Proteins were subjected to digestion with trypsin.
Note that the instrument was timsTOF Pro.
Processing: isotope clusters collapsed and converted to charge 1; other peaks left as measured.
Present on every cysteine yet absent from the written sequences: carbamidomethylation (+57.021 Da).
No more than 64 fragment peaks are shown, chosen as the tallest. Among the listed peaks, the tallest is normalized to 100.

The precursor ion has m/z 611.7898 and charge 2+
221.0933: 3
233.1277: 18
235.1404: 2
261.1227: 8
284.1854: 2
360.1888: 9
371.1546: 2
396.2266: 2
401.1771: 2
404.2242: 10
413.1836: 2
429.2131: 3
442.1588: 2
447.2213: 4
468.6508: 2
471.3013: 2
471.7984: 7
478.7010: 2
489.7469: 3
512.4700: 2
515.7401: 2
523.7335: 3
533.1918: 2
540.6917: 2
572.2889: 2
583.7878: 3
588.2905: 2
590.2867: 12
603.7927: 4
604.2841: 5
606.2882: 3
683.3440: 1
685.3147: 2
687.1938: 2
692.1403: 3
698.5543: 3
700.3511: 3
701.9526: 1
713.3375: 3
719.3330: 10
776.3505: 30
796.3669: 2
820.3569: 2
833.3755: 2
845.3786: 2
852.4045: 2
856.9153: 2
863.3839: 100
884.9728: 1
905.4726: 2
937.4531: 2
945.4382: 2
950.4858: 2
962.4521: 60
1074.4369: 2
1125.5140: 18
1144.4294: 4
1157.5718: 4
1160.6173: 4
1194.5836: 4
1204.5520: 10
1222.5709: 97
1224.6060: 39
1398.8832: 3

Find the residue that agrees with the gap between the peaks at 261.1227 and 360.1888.
Gap 99.0661: valine (V), residue mass 99.0684.

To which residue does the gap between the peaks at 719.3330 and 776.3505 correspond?
Gap: 57.0175 | Match: glycine (G) | Residue mass: 57.0215

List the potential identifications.
PYVSGEADAASR
Match probability: 99%

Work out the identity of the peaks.
  233.1277 a2
  261.1227 b2
  360.1888 b3
  404.2242 y4
  429.2131 b4-18
  447.2213 b4
  590.2867 y6
  719.3330 y7
  776.3505 y8
  845.3786 y9-18
  863.3839 y9
  962.4521 y10
  1125.5140 y11
  1222.5709 p

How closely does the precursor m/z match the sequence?
Error +2.0 ppm vs. calculated m/z 611.7886.

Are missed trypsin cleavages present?
No, none.

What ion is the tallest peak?
Peak m/z 863.3839 -> y9: the last 9 residues (SGEADAASR), charge 1+.

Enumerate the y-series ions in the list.
y4, y6, y7, y8, y9, y10 and y11.